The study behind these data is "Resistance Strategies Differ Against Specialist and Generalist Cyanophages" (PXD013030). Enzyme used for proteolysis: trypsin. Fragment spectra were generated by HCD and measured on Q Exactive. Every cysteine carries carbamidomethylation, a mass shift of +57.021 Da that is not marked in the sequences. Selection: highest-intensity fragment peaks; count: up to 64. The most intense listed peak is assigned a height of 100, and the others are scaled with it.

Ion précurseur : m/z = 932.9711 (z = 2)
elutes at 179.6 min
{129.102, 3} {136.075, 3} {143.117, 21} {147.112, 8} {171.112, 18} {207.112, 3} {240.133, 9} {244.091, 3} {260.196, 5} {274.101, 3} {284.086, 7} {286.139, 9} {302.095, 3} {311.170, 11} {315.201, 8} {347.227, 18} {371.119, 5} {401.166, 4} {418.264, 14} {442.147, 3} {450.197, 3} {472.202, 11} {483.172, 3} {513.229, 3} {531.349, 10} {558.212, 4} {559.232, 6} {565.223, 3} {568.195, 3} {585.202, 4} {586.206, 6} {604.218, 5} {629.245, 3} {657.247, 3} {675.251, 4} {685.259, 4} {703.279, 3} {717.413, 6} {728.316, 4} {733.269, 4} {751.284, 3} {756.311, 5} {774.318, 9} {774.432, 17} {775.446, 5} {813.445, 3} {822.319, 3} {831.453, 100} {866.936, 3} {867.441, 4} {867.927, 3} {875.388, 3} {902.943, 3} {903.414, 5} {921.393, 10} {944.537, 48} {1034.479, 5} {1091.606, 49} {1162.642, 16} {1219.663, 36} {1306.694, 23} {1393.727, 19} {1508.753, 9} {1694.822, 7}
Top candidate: AVS(+27.99)ADSSGAFIGGGELASLK
Confidence: high, 85%
Modified residues: formylation on S3
Calculated mass: 1863.9214 Da
Precursor error: +3.3 ppm
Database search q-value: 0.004
Observed mass: 1863.928 Da
Order not shown by the fragments: A1-V2, G14-E15
What each peak is: 831.45 (y9), 1091.61 (y11), 944.54 (y10), 1219.66 (y13), 1306.69 (y14), 143.12 (a2), 1393.73 (y15), 347.23 (y3), 171.11 (b2), 774.43 (y8), 1162.64 (y12), 418.26 (y4), 472.20 (b5), 531.35 (y5), 921.39 (b10), 1508.75 (y16), 286.14 (b3), 774.32 (b9), 147.11 (y1), 284.09 (internal-S(+27.99)AD-H2O), 1694.82 (y18), 717.41 (y7), 559.23 (b6), 756.31 (b9-H2O), 260.20 (y2), 1034.48 (b11), 401.17 (internal-VS(+27.99)AD), 129.10 (y1-H2O), 703.28 (b8), 244.09 (internal-GGE), 274.10 (internal-ADS), 813.45 (y9-H2O), 302.10 (internal-S(+27.99)AD)